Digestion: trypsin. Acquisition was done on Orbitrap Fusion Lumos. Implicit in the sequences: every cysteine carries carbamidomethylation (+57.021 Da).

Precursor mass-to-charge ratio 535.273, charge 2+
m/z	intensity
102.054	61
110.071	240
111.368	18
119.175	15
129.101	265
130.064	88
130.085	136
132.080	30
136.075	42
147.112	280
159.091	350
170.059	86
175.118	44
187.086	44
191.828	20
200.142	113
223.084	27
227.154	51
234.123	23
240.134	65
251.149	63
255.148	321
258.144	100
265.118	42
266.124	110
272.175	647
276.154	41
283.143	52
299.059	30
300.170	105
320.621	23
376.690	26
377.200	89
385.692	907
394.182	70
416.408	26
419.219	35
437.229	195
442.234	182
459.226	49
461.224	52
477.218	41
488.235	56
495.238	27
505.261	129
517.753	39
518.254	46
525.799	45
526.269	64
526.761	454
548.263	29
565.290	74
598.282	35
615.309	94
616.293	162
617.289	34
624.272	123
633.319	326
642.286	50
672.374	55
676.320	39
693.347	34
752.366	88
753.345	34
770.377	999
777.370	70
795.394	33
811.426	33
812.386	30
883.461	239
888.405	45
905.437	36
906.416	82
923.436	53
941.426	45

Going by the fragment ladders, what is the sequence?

Taking the precursor at m/z 535.273 with its charge of 2+, we get a neutral mass of 1068.531 Da.

In the y series, reading runs from the C-terminus and begins at water plus a proton (19.018):
y1 147.112: +128.094 = K
y2 276.154: +129.042 = E
y3 377.200: +101.046 = T
y4 505.261: +128.061 = Q
y5 633.319: +128.058 = Q
y6 770.377: +137.058 = H
y7 883.461: +113.084 = L/I
From the last y ion up to MH+: 186.08 = W

Starting from a proton (1.007), the b series reads from the N-terminus:
b2 300.170: +299.163 = a gap that could be L/I + W
b3 437.229: +137.059 = H
b4 565.290: +128.061 = Q
b5 693.347: +128.057 = Q
b7 923.436: +230.089 = a gap that could be E + T, or M + V
The gap from the last b ion to the whole peptide (MH+, less water) is 128.09, which corresponds to K

We match the spectrum to WLHQQTEK, calculated mass 1068.535 Da. The steps do not tell L from I, so the letters chosen there are not shown by the ladders.

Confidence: almost certain
Matched peaks: 147.112: y1 | 276.154: y2 | 377.200: y3 | 505.261: y4 | 633.319: y5 | 770.377: y6 | 385.692: y6^2 | 883.461: y7 | 442.234: y7^2 | 300.170: b2 | 437.229: b3 | 565.290: b4 | 283.143: b4^2 | 693.347: b5 | 923.436: b7 | 129.101: y1-H2O | 130.085: y1-NH3 | 258.144: y2-H2O | 488.235: y4-NH3 | 615.309: y5-H2O | 616.293: y5-NH3 | 752.366: y6-H2O | 753.345: y6-NH3 | 376.690: y6-H2O^2 | 419.219: b3-H2O | 548.263: b4-NH3 | 676.320: b5-NH3 | 777.370: b6-NH3 | 906.416: b7-NH3 | 272.175: a2 | 526.269: parent-H2O^2 | 526.761: parent-NH3^2 | 251.149: internal LH | 266.124: internal HQ | 394.182: internal HQQ | 102.054: E immonium | 110.071: H immonium | 159.091: W immonium